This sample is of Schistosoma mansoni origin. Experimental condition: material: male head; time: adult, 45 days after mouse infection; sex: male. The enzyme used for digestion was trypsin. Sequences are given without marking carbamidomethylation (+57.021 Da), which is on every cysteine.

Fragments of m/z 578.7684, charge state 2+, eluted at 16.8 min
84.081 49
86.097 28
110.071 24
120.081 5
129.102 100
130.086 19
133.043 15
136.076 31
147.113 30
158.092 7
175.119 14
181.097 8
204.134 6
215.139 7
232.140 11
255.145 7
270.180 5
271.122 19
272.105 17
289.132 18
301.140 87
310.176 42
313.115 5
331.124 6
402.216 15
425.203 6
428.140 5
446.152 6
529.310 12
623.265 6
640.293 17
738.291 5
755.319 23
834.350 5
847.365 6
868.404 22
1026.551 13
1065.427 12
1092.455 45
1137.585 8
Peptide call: CKIDGGTDYK, 99%
Mods: only the fixed ones
Molecular formula: C48H77N13O18S
Calculated mass: 1155.5230 Da
Error: -0.7 ppm
Intensity explained: 62%
Residues the ladder does not order: C1-K2, G5-T7
What each peak is:
84.081	K-NH3 immonium
86.097	L/I immonium
129.102	y1-H2O+
130.086	y1-NH3+
133.043	a1+
136.076	Y immonium
147.113	y1+
271.122	b2-H2O+
272.105	b2-NH3+
289.132	b2+
310.176	y2+
331.124	internal DGGT
402.216	b3+
425.203	y3+
623.265	y6-NH3+
640.293	y6+
738.291	y7-NH3+
755.319	y7+
847.365	b8+
868.404	y8+